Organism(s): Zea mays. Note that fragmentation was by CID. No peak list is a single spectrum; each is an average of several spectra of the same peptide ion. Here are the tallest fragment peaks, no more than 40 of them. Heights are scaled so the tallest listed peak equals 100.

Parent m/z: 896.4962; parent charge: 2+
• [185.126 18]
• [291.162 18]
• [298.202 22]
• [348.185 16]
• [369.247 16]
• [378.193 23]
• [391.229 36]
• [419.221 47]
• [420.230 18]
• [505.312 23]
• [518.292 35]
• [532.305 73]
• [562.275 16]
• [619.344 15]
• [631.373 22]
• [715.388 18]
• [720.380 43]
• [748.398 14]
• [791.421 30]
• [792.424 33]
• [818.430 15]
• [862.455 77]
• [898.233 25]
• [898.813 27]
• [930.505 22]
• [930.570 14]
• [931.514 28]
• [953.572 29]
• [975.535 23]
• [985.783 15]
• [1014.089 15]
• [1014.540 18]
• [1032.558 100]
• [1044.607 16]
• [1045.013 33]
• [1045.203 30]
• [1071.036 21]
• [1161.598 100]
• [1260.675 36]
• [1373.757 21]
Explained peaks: 291.162 [y3 +SGK] | 378.193 [y4 +S] | 619.344 [y6 +LQ] | 720.380 [y7 +T] | 791.421 [y8 +A] | 862.455 [y9 +A] | 975.535 [y10 +L] | 1032.558 [y11 +G] | 1161.598 [y12 +E] | 1260.675 [y13 +V] | 1373.757 [y14 +L] | 185.126 [b2 +LA] | 419.221 [b4 +AY] | 532.305 [b5 +L] | 631.373 [b6 +V] | 930.505 [b9 +EGL] | 1014.540 [y11-H2O] | 391.229 [a4] | 348.185 [int(AYL)] | 420.230 [b4+i]
Candidate sequences: {"LAAYLVEGLAATLQSSGK": 0.98}
Molecular formula: C80H134N20O26
Explained intensity: 63%
Backbone bonds with an ion: 12 of 17
Order not fixed by the main ion series: L1-A2, A3-Y4, L13-Q14, S16-K18